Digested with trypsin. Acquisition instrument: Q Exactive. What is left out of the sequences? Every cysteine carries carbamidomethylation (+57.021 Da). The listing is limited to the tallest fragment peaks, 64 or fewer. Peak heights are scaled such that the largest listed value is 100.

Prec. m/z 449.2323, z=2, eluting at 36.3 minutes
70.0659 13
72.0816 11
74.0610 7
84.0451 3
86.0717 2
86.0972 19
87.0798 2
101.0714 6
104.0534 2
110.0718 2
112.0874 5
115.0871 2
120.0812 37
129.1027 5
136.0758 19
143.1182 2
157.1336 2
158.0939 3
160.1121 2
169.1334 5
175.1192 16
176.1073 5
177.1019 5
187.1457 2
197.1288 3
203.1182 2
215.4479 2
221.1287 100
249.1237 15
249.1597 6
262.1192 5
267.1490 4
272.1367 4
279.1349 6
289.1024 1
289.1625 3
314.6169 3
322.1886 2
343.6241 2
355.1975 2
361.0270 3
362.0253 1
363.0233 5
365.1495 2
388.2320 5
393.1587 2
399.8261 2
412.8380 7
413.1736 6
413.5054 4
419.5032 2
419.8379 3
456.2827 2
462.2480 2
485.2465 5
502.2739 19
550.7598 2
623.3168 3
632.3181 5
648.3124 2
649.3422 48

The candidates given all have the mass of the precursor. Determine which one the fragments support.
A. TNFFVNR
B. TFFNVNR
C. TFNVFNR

Best fit: B

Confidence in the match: 99%
Peak assignments: imm V at 72.0816, a1 at 74.0610, imm R-NH3 at 112.0874, imm F at 120.0812, y1-NH3 at 158.0939, y1 at 175.1192, a2 at 221.1287, b2 at 249.1237, internal FN at 262.1192, y2-NH3 at 272.1367, y2 at 289.1625, y3 at 388.2320, y4-NH3 at 485.2465, y4 at 502.2739, y5-NH3 at 632.3181, y5 at 649.3422